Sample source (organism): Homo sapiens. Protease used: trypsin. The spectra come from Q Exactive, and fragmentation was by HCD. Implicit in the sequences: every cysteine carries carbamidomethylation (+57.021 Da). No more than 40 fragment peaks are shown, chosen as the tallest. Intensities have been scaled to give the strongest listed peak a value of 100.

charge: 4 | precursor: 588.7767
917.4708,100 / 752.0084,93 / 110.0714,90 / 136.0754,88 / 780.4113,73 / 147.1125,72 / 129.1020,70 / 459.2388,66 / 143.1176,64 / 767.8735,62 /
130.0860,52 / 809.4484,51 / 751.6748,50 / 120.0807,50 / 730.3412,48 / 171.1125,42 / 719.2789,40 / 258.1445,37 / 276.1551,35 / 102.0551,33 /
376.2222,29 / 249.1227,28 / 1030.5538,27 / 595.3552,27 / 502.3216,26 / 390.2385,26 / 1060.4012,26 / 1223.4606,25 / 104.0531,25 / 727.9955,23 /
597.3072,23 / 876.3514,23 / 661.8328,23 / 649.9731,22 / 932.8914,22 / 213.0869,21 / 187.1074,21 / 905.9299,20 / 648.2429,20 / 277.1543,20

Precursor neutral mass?
(m/z − 1.00728) × 4 = 2351.078 Da.

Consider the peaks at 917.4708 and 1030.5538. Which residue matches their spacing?
The gap amounts to 113.0830; the matching residue is leucine or isoleucine (L/I) at residue mass 113.0841.

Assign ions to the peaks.
102.0551 imm(E); 104.0531 imm(M); 110.0714 imm(H); 120.0807 imm(F); 129.1020 y1-H2O+; 130.0860 y1-NH3+; 136.0754 imm(Y); 143.1176 a2+; 147.1125 y1+; 171.1125 b2+; 213.0869 PN[Deamidated] internal; 258.1445 y2-H2O+; 276.1551 y2+; 277.1543 YI internal; 459.2388 y7++; 502.3216 y4+; 597.3072 y9++; 649.9731 y15+++; 661.8328 y10++; 727.9955 y17+++; 751.6748 y18+++; 752.0084 y18+++ 13C; 767.8735 y12++; 780.4113 y6+; 905.9299 y14++; 917.4708 y7+; 1030.5538 y8+

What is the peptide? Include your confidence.
VAM[Oxidation]SHFEPN[Deamidated]EYIHYDLLEK [high, 95%]